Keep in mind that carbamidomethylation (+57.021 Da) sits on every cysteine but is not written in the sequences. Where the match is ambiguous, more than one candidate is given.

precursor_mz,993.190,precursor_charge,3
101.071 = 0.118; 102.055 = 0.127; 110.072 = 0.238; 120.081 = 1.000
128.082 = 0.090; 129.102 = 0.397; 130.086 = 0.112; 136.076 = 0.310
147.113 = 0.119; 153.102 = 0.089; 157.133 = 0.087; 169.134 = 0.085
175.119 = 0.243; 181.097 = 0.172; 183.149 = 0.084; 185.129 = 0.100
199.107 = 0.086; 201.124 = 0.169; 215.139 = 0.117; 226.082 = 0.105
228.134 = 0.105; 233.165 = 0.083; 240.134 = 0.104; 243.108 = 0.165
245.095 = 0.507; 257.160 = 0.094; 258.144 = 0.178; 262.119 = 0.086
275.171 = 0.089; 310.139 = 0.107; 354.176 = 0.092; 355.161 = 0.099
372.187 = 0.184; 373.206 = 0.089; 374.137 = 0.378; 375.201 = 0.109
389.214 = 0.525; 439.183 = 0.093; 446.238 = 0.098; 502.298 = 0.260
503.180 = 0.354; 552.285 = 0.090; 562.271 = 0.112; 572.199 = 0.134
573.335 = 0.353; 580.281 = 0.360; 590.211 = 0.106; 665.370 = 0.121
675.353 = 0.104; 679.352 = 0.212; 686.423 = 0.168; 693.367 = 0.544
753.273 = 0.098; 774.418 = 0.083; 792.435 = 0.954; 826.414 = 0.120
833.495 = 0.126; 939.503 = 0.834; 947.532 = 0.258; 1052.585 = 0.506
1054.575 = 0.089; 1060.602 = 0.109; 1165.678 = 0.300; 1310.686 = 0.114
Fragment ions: immonium Q = 101.071, immonium E = 102.055, immonium H = 110.072, immonium F = 120.081, y1-H2O = 129.102, y1-NH3 = 130.086, immonium Y = 136.076, y1 = 147.113, b2-H2O = 153.102, int AL-CO = 157.133, int AL = 185.129, int IN = 228.134, int NQ = 243.108, int PM[Oxidation] = 245.095, y2-H2O = 257.160, y2-NH3 = 258.144, int NF = 262.119, y2 = 275.171, y3-NH3 = 372.187, int PM[Oxidation]E = 374.137, int INF = 375.201, y3 = 389.214, int NFLA = 446.238, y4 = 502.298, int PM[Oxidation]EE = 503.180, a7 = 552.285, b7-H2O = 562.271, y5 = 573.335, b7 = 580.281, int PM[Oxidation]EES = 590.211, a8 = 665.370, b8-H2O = 675.353, y6 = 686.423, b8 = 693.367, int PM[Oxidation]EESY = 753.273, b9-H2O = 774.418, b9 = 792.435, y7 = 833.495, b10 = 939.503, y8 = 947.532, b11 = 1052.585, y9 = 1060.602, b12 = 1165.678
Rank 1: IGHGGSALVFLLPM[Oxidation]EESYINFLAINQK
Certainty: 0.99
Runners-up: n/a
Mods: oxidation on M14
Theoretical neutral mass: 2976.5419 Da
Share of listed intensity explained: 82%
Backbone bonds with an ion: 15 of 26
Protein: ATP-dependent RNA helicase DDX55 (DDX55, Q8NHQ9)
Location: 362-388
Organism: Homo sapiens

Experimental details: The sample derives from Homo sapiens. Recorded for this sample: strain: HUVEC (primary human umbilical vein endothelial cells); material: endothelial cells; treatment: interleukin 1-beta; extract: nuclear protein fraction; method: label-free DDA, Q Exactive. The sample was digested using trypsin. Which fragmentation method? HCD.